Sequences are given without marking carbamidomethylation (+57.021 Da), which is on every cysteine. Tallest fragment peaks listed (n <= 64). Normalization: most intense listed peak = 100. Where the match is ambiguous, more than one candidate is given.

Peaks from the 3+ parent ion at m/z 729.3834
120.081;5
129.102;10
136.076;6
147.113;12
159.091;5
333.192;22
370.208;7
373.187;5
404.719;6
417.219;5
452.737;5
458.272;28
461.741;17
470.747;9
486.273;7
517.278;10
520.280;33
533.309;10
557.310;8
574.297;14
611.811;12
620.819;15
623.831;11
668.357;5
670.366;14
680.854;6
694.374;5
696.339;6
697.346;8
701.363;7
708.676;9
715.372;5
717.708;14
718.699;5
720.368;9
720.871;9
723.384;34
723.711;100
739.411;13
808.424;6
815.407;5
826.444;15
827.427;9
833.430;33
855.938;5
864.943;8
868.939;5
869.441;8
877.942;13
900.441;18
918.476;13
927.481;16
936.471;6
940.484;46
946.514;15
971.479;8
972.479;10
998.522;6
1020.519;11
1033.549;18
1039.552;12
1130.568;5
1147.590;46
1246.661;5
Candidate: RLSTPPSSNVNSIYHTVWK
Conf.: confident, 99%
Modifications: none; Monoisotopic mass: 2185.1280 Da; Explained intensity: 82%; Observed mass: 2185.128 Da
Assigned peaks:
147.113: y1
333.192: y2
533.309: y4
670.366: y5
833.430: y6
417.219: y6++
946.514: y7
1033.549: y8
517.278: y8++
1147.590: y9
574.297: y9++
1246.661: y10
623.831: y10++
680.854: y11++
864.943: y15++
458.272: b4
739.411: b7
370.208: b7++
826.444: b8
940.484: b9
470.747: b9++
1039.552: b10
520.280: b10++
620.819: b12++
827.427: b15++
877.942: b16++
927.481: b17++
1020.519: b18++
129.102: y1-H2O
1130.568: y9-NH3
715.372: y12-H2O++
855.938: y15-H2O++
808.424: b8-H2O
404.719: b8-H2O++
461.741: b9-H2O++
611.811: b12-H2O++
668.357: b13-H2O++
868.939: b16-H2O++
918.476: b17-H2O++
723.384: p-H2O+++
723.711: p-NH3+++
136.076: Imm-Y
159.091: Imm-W
869.441: b16-H2O++ 13C

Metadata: The peptide ions were fragmented by HCD. Material: synthetic peptides.